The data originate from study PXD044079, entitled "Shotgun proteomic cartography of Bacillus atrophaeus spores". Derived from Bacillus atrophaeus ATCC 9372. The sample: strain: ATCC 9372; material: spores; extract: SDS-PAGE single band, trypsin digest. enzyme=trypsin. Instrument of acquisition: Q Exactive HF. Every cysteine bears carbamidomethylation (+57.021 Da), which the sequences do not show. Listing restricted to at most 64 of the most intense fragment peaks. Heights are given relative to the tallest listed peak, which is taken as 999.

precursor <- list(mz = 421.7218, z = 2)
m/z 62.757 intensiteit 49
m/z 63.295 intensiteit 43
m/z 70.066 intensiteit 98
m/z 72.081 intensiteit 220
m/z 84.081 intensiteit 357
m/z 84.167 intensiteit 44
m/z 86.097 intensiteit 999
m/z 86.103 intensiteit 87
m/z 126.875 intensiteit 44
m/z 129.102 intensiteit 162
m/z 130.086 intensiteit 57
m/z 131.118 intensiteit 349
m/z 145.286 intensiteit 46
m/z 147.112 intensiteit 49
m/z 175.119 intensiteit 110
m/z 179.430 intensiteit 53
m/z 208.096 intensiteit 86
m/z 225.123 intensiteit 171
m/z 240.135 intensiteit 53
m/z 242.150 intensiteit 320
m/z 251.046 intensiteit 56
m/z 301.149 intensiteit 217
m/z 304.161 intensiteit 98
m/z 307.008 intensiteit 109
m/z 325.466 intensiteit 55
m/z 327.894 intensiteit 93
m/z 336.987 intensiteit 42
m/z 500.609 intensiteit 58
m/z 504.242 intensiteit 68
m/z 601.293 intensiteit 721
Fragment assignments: 175.119 y1 +R | 304.161 y2 +E | 504.242 y4 +AE | 601.293 y5 +P | 301.149 y5 2+ | 242.150 b2 +LQ | 225.123 b2-NH3 | 70.066 immonium P | 86.097 immonium L/I
Best candidate: LQPAEER (highly likely)
Molecular formula: C35H59N11O13 | Theoretical neutral mass: 841.4294 Da | Precursor mass error: -0.4 ppm | Bonds covered: 4 of 6 | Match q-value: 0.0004 | Source protein: Efflux transporter (BATR1942_03125, A0ABM5LUR3) | Residues: 412-418 | Organism: Bacillus atrophaeus | Precursor neutral mass: 841.429 Da | Residues whose order the peaks leave open: L1-Q2, A4-E5